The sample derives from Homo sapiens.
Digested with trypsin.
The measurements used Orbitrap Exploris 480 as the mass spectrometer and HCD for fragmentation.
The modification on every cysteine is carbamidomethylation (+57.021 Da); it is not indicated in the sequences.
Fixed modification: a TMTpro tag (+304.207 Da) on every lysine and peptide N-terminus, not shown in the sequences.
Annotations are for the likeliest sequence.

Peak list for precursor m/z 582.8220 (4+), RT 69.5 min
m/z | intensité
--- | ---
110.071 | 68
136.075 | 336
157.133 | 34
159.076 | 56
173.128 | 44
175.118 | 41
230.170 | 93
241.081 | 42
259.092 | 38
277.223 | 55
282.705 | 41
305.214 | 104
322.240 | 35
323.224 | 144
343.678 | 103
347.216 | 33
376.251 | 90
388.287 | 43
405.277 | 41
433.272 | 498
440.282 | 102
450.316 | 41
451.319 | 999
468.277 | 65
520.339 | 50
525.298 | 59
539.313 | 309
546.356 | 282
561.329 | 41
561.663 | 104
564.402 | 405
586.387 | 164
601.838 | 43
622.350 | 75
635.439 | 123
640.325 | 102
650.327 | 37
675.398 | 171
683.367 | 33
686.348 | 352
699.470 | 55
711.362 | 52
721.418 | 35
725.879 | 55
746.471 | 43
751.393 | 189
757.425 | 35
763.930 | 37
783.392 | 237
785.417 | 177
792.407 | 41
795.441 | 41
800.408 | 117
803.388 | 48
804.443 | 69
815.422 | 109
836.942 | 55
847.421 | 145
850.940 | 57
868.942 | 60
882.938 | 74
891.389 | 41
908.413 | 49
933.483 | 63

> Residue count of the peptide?
Its length is 14 residues.

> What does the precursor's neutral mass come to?
2327.259 Da = 4 × (m/z − 1.00728).

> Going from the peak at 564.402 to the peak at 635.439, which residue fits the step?
Delta = 71.037; match: alanine (A) (residue mass 71.037).

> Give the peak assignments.
y1 +K 451.319; y2 +L 564.402; y2²⁺ 282.705; y3 +A 635.439; b1 +Q 433.272; b2 +L 546.356; b3 +E 675.398; b4 +E 804.443; b5 +E 933.483; b7²⁺ +LR 601.838; b9²⁺ +TM(ox) 725.879; b10²⁺ +D 783.392; b11²⁺ +Q 847.421; b12²⁺ +A 882.938; y4-NH3 746.471; a1 405.277; internal EE-H2O 241.081; internal EE 259.092; intact tag 305.214

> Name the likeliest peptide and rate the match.
* QLEEELRTM(ox)DQALK (0.99)